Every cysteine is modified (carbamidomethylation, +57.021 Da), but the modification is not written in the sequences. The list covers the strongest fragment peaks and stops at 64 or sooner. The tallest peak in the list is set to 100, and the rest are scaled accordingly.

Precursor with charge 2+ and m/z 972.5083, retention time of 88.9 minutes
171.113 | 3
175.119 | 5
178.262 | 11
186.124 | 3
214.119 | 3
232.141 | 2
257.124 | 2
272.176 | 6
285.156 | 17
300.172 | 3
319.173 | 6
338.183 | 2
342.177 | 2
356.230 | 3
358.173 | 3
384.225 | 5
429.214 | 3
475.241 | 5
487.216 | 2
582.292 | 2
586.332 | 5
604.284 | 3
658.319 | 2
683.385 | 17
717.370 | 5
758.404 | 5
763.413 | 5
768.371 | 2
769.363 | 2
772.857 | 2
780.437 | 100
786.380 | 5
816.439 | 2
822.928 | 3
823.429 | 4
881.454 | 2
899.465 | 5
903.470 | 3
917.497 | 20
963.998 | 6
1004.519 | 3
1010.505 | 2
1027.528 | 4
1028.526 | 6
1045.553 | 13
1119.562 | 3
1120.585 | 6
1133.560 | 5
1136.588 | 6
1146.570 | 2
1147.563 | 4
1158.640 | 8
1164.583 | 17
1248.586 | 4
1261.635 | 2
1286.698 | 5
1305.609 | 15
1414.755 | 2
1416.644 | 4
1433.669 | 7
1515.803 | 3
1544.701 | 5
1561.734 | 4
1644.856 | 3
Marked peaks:
m/z 780.437: y8
m/z 917.497: y9
m/z 1164.583: b9
m/z 683.385: y7
m/z 1045.553: y10
m/z 1158.640: y11
m/z 1028.526: y10-NH3
m/z 1136.588: a9
m/z 963.998: precursor-NH3^2
m/z 319.173: y3
m/z 272.176: a2
m/z 899.465: b7
m/z 1286.698: y12
m/z 758.404: y14^2
m/z 175.119: y1
m/z 786.380: b6
m/z 763.413: y8-NH3
m/z 586.332: y6
m/z 1147.563: b9-NH3
m/z 1027.528: b8
m/z 823.429: y15^2 isotope
m/z 300.172: b2
m/z 429.214: b3
m/z 822.928: y15^2
m/z 1515.803: y14
m/z 171.113: AV internal
m/z 1644.856: y15
m/z 358.173: TQQ internal
m/z 1414.755: y13
m/z 1261.635: b10
m/z 658.319: b5
m/z 1010.505: b8-NH3
m/z 487.216: ETQQ internal
m/z 1146.570: b9-H2O
m/z 768.371: b6-H2O
m/z 257.124: QQ internal
m/z 881.454: b7-H2O
m/z 232.141: y2
First choice: WLETQQIQHPPPAVSGR - 99%
PTMs: none
Molecular formula: C87H134N26O25
Calculated monoisotopic mass: 1943.0013 Da
Cleavages seen: 13 of 16
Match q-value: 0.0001
Protein: GTPase Der (der, Q2K5L2)
Position in protein: 389-405
Organism: Rhizobium etli
Precursor neutral mass: 1943.002 Da

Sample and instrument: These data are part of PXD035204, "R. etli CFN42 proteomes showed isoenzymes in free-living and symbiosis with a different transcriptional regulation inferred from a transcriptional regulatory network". The sample is from Rhizobium etli CFN 42. Sample conditions: strain: CFN42; material: free-living cells; setting: free-living culture; time: 6 h growth; medium: minimal medium with ammonium chloride and succinate. Protein digestion was performed with trypsin. Instrument: LTQ; fragmentation: HCD.